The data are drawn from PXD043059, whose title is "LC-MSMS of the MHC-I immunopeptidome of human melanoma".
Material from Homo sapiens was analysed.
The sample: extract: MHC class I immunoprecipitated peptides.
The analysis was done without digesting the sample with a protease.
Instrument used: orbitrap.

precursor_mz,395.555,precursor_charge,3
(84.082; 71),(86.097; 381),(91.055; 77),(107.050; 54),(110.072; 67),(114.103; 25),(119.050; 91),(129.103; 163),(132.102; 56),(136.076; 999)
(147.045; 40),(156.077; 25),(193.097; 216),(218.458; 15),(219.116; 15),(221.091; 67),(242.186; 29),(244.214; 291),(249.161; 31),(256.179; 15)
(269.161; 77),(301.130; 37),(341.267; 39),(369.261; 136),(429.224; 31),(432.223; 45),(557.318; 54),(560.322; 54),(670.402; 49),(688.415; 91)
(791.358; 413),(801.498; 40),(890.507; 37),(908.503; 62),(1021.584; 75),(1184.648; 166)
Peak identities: 84.08 = K-NH3 immonium, 86.10 = L/I immonium, 110.07 = H immonium, 132.10 = y1+, 136.08 = Y immonium, 193.10 = a2+, 221.09 = b2+, 242.19 = internal LK, 269.16 = y2+, 301.13 = internal YH, 429.22 = internal KYH, 432.22 = y3+, 557.32 = internal KKYH, 560.32 = y4+, 688.42 = y5+, 801.50 = y6+, 1021.58 = y8+, 1184.65 = parent+
ID: YGYLKKYHI
Assignment confidence: 0.99
Modified residues: none
Formula: C59H85N13O13
Share of listed intensity explained: 62%
Bonds covered: 8 of 8
From protein: Casein kinase II subunit alpha' (CSNK2A2, P19784)
Measured neutral mass: 1183.643 Da
Residues whose order the peaks leave open: none